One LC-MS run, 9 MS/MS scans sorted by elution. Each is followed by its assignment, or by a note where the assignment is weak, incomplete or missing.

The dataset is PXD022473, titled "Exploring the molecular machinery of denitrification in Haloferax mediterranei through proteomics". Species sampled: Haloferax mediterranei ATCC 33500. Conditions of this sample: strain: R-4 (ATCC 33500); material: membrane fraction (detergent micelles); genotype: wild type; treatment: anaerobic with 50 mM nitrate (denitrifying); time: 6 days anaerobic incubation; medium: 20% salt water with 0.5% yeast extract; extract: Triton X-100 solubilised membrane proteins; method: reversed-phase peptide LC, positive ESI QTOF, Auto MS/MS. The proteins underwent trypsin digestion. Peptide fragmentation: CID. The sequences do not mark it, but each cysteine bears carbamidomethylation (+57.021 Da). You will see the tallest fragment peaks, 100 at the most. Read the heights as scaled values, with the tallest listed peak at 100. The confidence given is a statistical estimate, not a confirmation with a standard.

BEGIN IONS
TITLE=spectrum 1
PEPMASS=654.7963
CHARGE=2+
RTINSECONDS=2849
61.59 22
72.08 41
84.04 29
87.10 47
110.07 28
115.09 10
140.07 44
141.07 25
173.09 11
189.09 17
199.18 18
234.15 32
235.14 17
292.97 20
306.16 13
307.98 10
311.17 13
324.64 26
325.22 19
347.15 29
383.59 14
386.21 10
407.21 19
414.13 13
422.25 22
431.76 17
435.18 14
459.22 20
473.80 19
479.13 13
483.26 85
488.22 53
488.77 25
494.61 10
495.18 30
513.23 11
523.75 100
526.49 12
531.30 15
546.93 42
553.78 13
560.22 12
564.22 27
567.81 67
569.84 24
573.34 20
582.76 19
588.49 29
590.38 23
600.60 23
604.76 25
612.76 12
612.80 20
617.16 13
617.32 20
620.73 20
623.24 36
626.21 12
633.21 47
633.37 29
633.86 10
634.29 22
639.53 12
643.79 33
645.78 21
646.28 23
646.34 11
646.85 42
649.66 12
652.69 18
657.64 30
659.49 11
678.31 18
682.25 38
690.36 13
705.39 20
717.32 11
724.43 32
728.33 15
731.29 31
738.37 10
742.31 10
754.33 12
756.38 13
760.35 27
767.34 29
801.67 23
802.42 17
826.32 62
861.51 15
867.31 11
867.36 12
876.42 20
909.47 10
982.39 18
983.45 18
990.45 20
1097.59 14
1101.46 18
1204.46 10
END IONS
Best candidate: unidentified

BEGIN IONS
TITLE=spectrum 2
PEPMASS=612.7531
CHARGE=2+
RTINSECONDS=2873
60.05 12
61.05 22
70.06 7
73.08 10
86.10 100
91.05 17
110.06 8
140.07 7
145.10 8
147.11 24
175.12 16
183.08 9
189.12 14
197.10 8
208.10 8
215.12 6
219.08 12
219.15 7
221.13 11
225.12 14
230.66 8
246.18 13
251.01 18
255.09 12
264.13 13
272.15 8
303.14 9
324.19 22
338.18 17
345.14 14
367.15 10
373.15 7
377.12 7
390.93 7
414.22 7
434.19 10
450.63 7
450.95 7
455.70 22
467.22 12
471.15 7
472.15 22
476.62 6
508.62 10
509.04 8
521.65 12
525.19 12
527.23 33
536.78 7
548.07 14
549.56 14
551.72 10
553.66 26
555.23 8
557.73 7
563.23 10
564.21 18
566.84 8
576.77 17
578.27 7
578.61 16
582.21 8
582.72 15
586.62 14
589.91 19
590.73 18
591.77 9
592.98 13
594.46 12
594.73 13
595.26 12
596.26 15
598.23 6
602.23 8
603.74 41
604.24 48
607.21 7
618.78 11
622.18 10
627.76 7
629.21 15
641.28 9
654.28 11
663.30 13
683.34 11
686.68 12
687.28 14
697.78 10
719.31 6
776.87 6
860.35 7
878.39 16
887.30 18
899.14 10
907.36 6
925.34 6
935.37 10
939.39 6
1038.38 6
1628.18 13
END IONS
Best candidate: no confident match

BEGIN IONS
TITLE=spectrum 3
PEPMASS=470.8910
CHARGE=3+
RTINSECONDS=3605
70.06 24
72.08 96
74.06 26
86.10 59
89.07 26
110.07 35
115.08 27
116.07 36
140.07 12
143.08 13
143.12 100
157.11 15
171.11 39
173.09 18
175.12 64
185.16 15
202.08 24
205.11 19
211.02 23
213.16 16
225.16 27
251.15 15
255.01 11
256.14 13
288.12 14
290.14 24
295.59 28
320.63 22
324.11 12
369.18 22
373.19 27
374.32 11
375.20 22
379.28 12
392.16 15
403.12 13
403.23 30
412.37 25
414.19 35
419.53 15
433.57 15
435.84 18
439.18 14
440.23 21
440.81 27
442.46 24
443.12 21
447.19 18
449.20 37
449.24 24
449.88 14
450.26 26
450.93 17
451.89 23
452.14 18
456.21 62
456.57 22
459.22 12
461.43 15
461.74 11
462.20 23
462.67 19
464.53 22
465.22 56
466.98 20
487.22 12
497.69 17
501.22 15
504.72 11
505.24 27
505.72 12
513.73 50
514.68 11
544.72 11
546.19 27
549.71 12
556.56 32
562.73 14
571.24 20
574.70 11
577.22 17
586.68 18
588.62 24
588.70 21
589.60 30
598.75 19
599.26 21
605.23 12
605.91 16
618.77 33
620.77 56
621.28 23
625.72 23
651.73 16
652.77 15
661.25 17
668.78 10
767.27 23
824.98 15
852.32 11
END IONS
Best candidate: none found

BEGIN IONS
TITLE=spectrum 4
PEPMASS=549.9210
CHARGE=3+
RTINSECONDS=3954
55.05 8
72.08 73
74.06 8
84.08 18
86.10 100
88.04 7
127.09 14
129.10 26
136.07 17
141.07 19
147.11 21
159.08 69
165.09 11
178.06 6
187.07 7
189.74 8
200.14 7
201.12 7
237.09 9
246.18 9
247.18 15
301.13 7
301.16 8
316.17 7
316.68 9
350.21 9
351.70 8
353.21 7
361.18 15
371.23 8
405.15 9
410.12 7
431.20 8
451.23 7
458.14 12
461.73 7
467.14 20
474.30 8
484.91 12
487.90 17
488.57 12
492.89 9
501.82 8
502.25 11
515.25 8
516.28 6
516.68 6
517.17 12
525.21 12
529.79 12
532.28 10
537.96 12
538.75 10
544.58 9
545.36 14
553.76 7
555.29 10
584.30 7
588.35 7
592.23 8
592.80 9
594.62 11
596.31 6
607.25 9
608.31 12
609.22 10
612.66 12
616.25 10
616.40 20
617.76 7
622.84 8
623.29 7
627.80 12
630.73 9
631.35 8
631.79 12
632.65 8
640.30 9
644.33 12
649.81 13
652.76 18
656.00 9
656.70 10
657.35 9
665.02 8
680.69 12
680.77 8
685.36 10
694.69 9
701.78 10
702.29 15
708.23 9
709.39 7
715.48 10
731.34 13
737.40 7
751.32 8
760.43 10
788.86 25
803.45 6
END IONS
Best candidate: ADYDVESDVATVVVK, carrying a calcium ion in place of two protons (+37.947 Da) at an undetermined site
Confidence in the match: 70%
Peak identities: 147.11 y1; 74.06 y1(2+); 246.18 y2; 545.36 y5; 616.40 y6; 715.48 y7; 649.81 y12(2+); 731.34 y13(2+); 487.90 y13(3+); 788.86 y14(2+); 187.07 b2; 129.10 y1-H2O; 159.08 a2; 371.23 internal VATV; 72.08 immonium V; 84.08 immonium K-NH3; 88.04 immonium D; 136.07 immonium Y

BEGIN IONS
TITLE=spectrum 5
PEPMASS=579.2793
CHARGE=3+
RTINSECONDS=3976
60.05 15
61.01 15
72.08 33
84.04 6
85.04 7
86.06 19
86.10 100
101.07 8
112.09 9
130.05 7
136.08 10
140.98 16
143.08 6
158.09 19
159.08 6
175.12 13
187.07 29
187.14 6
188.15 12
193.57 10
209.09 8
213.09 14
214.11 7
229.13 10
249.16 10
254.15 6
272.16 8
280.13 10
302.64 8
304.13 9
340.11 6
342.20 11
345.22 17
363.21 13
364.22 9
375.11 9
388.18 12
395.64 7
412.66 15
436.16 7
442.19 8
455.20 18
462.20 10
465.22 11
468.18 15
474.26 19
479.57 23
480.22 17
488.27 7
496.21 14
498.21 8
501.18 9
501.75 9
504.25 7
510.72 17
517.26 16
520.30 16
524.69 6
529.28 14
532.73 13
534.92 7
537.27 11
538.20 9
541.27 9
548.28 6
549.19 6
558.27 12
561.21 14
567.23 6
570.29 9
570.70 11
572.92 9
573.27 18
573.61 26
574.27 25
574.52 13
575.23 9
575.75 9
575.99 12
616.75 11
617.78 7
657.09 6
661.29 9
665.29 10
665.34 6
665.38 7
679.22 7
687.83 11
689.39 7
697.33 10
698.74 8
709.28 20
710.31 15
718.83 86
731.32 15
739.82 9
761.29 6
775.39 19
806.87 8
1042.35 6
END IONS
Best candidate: DALPEDQQLTLEVAR, carrying a calcium ion in place of two protons (+37.947 Da) at an undetermined site
Confidence in the match: 40%
Peak identities: 175.12 y1; 345.22 y3; 474.26 y4; 718.83 y12(2+); 187.07 b2; 661.29 y11-H2O(2+); 710.31 y12-NH3(2+); 159.08 a2; 272.16 a3; 573.27 precursor-H2O(3+); 72.08 immonium V; 84.04 immonium E-H2O; 86.10 immonium L/I

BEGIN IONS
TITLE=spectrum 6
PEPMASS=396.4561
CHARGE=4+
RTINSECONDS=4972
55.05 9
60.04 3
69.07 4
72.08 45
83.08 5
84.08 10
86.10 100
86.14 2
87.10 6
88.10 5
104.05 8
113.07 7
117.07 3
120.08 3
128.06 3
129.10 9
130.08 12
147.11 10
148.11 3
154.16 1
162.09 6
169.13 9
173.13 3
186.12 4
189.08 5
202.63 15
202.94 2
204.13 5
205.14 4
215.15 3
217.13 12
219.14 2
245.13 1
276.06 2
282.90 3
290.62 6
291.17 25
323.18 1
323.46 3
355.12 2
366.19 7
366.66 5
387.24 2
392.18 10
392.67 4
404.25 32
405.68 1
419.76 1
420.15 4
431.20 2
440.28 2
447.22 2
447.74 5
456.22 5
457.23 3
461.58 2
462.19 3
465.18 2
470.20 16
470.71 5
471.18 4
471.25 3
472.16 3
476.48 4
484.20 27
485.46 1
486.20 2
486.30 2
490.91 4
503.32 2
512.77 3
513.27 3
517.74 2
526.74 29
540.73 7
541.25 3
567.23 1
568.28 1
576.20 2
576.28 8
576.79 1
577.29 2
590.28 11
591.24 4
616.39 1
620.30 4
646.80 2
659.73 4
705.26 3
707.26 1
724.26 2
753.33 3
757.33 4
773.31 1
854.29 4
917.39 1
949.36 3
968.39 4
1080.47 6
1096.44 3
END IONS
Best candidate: IMDAGALGAEIVLSGK with a potassium ion in place of a proton (+37.956 Da); the site is not settled
Confidence in the match: 90%
Peak identities: 147.11 y1; 204.13 y2; 291.17 y3; 404.25 y4; 202.63 y4(2+); 503.32 y5; 512.77 y10(2+); 245.13 b2; 431.20 b4; 1080.47 b11; 129.10 y1-H2O; 130.08 y1-NH3; 186.12 y2-H2O; 447.22 y9-H2O(2+); 568.28 y12-NH3(2+); 470.20 b5-H2O; 541.25 b6-H2O; 217.13 a2; 60.04 immonium S; 72.08 immonium V; 84.08 immonium K-NH3; 86.10 immonium L/I; 104.05 immonium M; 87.10 immonium L/I+i; 513.27 y10(2+)+i

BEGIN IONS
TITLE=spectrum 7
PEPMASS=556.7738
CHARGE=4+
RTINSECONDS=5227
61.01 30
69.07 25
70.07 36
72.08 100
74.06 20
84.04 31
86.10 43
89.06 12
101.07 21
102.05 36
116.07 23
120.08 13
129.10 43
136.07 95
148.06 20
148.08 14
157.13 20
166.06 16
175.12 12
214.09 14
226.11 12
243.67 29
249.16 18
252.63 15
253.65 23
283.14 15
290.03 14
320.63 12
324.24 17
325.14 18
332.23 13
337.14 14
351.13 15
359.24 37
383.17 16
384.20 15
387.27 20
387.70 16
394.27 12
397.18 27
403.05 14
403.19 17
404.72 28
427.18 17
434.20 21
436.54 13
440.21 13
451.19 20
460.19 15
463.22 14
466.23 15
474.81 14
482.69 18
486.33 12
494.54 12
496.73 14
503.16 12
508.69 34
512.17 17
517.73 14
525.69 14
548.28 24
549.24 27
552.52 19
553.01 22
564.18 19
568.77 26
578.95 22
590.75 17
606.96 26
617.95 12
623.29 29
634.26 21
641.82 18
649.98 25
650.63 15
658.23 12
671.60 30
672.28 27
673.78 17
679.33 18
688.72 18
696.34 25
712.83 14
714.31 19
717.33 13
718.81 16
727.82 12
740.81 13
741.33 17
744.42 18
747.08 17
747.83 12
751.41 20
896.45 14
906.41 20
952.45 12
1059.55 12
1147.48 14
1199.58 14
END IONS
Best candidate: not identified

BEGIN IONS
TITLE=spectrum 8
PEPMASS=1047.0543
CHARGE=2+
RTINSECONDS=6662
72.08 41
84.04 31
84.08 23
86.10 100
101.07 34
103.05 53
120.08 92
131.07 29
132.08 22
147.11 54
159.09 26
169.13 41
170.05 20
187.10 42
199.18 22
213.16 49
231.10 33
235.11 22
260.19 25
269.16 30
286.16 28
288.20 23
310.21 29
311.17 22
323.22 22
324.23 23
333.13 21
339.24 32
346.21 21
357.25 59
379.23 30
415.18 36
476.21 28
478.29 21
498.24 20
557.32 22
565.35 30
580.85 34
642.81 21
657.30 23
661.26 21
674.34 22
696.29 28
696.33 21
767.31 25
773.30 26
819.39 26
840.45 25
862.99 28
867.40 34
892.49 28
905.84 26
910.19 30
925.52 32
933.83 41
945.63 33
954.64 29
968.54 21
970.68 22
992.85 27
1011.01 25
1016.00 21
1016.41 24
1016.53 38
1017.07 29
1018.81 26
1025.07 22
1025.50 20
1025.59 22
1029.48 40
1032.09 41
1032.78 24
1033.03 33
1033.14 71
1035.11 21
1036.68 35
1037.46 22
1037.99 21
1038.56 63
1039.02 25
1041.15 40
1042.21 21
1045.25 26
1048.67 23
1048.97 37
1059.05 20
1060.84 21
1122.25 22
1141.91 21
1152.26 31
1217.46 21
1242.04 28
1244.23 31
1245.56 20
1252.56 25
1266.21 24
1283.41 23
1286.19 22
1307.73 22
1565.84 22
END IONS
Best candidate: DALDIEEGDLVQAFVVPIK, carrying a sodium ion in place of a proton (+21.982 Da) at an undetermined site
Confidence in the match: 40%
Peak identities: 147.11 y1; 260.19 y2; 357.25 y3; 1307.73 y12; 415.18 b4; 657.30 b6; 72.08 immonium V; 84.04 immonium E-H2O; 84.08 immonium K-NH3; 86.10 immonium L/I; 101.07 immonium Q; 120.08 immonium F

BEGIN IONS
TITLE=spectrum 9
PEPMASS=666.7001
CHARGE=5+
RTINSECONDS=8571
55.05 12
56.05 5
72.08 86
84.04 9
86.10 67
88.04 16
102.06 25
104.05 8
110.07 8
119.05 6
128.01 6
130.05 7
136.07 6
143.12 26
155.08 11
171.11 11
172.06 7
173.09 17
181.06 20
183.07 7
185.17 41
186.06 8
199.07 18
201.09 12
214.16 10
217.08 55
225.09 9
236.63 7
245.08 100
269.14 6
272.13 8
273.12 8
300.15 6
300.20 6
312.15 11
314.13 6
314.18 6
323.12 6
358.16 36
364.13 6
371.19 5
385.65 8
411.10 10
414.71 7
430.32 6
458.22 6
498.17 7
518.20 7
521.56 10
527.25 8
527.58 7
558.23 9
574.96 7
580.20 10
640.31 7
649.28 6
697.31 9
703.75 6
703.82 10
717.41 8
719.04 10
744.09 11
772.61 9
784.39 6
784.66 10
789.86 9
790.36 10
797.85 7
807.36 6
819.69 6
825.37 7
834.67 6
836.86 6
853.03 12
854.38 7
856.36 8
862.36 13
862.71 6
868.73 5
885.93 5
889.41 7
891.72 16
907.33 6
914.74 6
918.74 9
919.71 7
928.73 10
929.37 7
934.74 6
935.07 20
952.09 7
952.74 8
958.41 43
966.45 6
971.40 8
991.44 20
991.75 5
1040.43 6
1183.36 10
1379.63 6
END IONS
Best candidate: DELVAEAEDHIDDAVEYAIGKFEEAVNAQT and a calcium ion in place of two protons (+37.947 Da), position not fixed by the fragments
Confidence in the match: 40%
Peak identities: 789.86 y14(2+); 854.38 y15(2+); 891.72 y24(3+); 934.74 y25(3+); 958.41 y26(3+); 991.44 y27(3+); 245.08 b2; 358.16 b3; 102.06 y1-H2O; 88.04 a1; 217.08 a2; 272.13 internal AEA; 300.15 internal VAE; 72.08 immonium V; 86.10 immonium L/I; 110.07 immonium H; 136.07 immonium Y; 790.36 y14(2+)+i